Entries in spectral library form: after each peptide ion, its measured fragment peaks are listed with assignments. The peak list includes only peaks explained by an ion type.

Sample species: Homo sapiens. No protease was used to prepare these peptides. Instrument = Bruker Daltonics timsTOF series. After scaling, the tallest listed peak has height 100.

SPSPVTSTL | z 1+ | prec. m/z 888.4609
298.17	6	int. PVT
369.17	12	b4+
381.21	5	int. PSPV
440.24	24	a5+
450.23	7	b5-H2O+
468.24	53	b5+
520.29	5	y5+
551.28	11	b6-H2O+
569.29	37	b6+
617.35	100	y6+
638.31	33	b7-H2O+
686.36	5	y7-H2O+
704.39	30	y7+
739.36	28	b8-H2O+
757.37	12	b8+
801.44	13	y8+
870.44	26	parent-H2O+
Assignment confidence: almost certain, 99%

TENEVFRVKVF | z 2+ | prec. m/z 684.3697
231.10	3	b2+
474.18	3	b4+
503.30	3	y8-H2O++
552.29	7	b9++
569.32	7	y9++
592.82	5	b10-H2O++
675.36	4	parent-H2O++
795.48	10	y6+
894.57	4	y7+
957.44	6	b8-H2O+
975.48	5	b8+
1005.57	3	y8-H2O+
1023.58	4	y8+
1103.58	9	b9+
1137.64	9	y9+
1202.63	29	b10+
1367.72	100	parent+
Assignment confidence: almost certain, 99%

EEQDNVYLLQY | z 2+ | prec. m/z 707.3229
292.12	19	y2-H2O+
293.11	8	y2-NH3+
310.14	21	y2+
355.23	15	int. LLQ
358.13	9	int. QDN
502.17	7	b4+
518.30	14	y4-H2O+
598.19	10	b5-H2O+
697.27	88	b6-H2O+
699.37	23	y5+
715.28	100	b6+
850.35	9	a7+
860.33	43	b7-H2O+
878.35	71	b7+
912.45	8	y7+
963.43	22	a8+
973.41	8	b8-H2O+
974.42	37	b8-NH3+
991.43	71	b8+
1076.51	11	a9+
1087.49	41	b9-NH3+
1104.52	37	b9+
Assignment confidence: almost certain, 99%

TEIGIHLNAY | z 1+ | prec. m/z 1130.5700
436.22	11	int. HLNA
617.30	77	y5+
623.34	35	a6+
651.34	87	b6+
730.39	10	y6+
736.43	18	a7+
746.41	14	b7-H2O+
764.42	58	b7+
787.42	10	y7+
861.45	10	b8-NH3+
878.46	25	b8+
883.45	9	y8-NH3+
900.48	36	y8+
949.50	54	b9+
1112.56	23	parent-H2O+
1113.56	100	parent-NH3+
Assignment confidence: almost certain, 99%

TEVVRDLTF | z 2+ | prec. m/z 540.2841
231.09	2	b2+
330.16	4	b3+
470.27	3	int. VVRD
557.34	3	a5+
567.32	6	b5-H2O+
585.33	7	b5+
651.34	15	y5+
682.35	4	b6-H2O+
700.36	23	b6+
733.38	4	y6-NH3+
750.41	50	y6+
813.44	35	b7+
849.48	100	y7+
886.50	14	a8+
914.49	32	b8+
978.52	16	y8+
Assignment confidence: almost certain, 99%